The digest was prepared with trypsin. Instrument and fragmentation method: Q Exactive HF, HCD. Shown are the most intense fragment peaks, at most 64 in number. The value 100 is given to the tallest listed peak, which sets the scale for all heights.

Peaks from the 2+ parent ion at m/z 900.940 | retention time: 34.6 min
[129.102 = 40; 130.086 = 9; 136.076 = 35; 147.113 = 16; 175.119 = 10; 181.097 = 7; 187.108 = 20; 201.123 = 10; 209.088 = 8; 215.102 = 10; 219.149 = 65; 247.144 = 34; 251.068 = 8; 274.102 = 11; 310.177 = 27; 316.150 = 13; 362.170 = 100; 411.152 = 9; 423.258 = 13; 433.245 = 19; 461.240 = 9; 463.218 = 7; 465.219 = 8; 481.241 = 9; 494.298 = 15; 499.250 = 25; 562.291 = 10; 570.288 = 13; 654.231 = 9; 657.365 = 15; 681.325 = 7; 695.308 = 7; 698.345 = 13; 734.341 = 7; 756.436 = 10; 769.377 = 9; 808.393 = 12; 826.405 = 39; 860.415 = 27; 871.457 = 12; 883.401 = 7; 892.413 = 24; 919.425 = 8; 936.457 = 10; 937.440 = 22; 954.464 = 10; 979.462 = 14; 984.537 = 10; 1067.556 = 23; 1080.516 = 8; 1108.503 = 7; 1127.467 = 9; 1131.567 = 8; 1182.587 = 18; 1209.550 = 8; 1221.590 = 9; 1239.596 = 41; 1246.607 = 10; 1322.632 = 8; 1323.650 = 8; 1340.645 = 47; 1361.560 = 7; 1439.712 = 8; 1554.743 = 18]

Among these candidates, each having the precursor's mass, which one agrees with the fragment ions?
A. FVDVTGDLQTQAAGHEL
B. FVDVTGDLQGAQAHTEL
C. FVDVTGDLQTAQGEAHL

Best fit: B

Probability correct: 99%
Identified fragments: VD-CO internal 187.108 | VT internal 201.123 | VD internal 215.102 | a2 219.149 | b2 247.144 | TGD internal 274.102 | DVT internal 316.150 | b3 362.170 | a4 433.245 | b4 461.240 | y4-H2O 481.241 | y4 499.250 | b5 562.291 | y5 570.288 | y6-NH3 681.325 | y6 698.345 | b7 734.341 | y7 769.377 | y8-H2O 808.393 | y8 826.405 | y9-H2O 936.457 | y9-NH3 937.440 | y9 954.464 | y10 1067.556 | y11 1182.587 | y12-H2O 1221.590 | y12 1239.596 | y13-H2O 1322.632 | y13 1340.645 | y15 1554.743